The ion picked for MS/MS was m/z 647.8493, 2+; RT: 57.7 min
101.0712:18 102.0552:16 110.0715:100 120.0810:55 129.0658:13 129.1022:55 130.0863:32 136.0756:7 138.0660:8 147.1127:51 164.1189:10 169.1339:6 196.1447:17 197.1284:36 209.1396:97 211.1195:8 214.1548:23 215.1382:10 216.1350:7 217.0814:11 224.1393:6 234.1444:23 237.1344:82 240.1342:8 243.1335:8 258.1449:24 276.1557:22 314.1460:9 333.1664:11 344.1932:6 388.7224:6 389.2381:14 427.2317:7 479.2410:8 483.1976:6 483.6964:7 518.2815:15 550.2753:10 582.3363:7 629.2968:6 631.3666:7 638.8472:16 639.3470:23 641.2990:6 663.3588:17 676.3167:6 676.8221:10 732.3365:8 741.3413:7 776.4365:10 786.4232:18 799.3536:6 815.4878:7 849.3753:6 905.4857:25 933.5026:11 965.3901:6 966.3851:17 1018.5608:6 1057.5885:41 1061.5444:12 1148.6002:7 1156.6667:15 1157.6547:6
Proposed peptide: no peptide assigned
Observed mass: 1293.684 Da

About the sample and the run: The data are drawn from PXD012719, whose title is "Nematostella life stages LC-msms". Organism of origin: Nematostella vectensis. Protease used: trypsin. MS instrument: Q Exactive | fragmentation: HCD.